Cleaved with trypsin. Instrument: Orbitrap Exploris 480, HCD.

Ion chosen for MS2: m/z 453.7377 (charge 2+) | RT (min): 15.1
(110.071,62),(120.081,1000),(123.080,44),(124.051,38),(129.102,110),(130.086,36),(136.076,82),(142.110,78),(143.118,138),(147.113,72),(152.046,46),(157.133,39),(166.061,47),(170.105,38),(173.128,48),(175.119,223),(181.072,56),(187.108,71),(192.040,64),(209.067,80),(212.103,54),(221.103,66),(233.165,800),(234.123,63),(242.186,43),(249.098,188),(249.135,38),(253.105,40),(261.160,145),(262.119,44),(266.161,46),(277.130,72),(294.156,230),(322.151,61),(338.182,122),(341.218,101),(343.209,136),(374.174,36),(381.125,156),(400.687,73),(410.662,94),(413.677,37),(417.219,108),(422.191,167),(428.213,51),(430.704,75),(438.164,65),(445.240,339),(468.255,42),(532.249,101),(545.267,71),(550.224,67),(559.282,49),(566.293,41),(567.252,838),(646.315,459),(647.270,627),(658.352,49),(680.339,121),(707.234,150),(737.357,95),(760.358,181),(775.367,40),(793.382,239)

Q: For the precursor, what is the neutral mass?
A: 905.461 Da, obtained as 2 × (m/z − 1.00728).

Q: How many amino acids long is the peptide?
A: 8 residues long.

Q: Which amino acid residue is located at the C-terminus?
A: It is lysine (K).

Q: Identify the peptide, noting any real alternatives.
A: LFSNPNSK, probability 99%

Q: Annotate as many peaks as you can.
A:
| m/z | ion |
|---|---|
| 120.081 | imm F |
| 129.102 | y1-H2O |
| 130.086 | y1-NH3 |
| 147.113 | y1 |
| 233.165 | a2 |
| 261.160 | b2 |
| 428.213 | y4-NH3 |
| 445.240 | y4 |
| 559.282 | b5 |
| 646.315 | y6 |
| 760.358 | b7 |
| 775.367 | y7-H2O |
| 793.382 | y7 |

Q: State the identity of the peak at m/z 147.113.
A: Peak m/z 147.113 -> y1: the last residue (K), charge 1+.